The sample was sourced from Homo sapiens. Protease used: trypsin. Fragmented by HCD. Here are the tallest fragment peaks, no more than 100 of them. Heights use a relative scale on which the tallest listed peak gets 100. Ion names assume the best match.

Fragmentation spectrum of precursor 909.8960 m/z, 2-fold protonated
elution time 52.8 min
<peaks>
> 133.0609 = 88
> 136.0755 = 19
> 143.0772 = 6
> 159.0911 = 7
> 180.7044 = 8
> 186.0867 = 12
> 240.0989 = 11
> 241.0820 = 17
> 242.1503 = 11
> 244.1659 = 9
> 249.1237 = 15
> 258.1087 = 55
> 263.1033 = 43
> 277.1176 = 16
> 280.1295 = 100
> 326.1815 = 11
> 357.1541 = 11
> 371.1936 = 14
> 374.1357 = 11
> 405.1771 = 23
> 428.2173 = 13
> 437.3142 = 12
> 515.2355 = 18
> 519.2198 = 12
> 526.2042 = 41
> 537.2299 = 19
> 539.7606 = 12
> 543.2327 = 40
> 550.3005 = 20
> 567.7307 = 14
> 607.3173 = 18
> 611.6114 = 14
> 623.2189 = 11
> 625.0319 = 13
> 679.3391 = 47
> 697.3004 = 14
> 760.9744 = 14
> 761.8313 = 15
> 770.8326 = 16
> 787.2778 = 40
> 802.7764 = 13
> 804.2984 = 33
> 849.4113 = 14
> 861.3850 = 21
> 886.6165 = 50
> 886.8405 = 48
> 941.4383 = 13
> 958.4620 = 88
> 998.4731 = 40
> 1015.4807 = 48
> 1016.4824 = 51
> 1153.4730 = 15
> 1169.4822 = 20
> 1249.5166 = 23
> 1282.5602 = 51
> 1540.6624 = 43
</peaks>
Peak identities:
y1 +N	133.06
y2 +F	280.13
y4 +QE	537.23
y9	958.46
y10 +G	1015.48
b2 +GQ	186.09
b4 +GN	357.15
b5 +W	543.23
b7 +NM[Oxidation]	804.30
b12	1169.48
b13 +L	1282.56
y2-NH3	263.10
y4-H2O	519.22
y9-NH3	941.44
y10-NH3	998.47
b5-NH3	526.20
b7-NH3	787.28
a5	515.24
int. QE-H2O	240.10
int. LQ	242.15
int. EF-CO	249.12
int. QE	258.11
int. EF	277.12
int. LQE	371.19
int. QEF	405.18
int. PPGGLQ	550.30
immonium W	159.09
y10 13C	1016.48
Leading candidate: GQGNWNM[Oxidation]GPPGGLQEFN [firm]
Calculated monoisotopic mass: 1817.7791 Da | Precursor mass error: -0.9 ppm | Explained intensity: 64% | Bond coverage: 9 of 16 | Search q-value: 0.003 | Species: Homo sapiens | Termini: one end was not made by the enzyme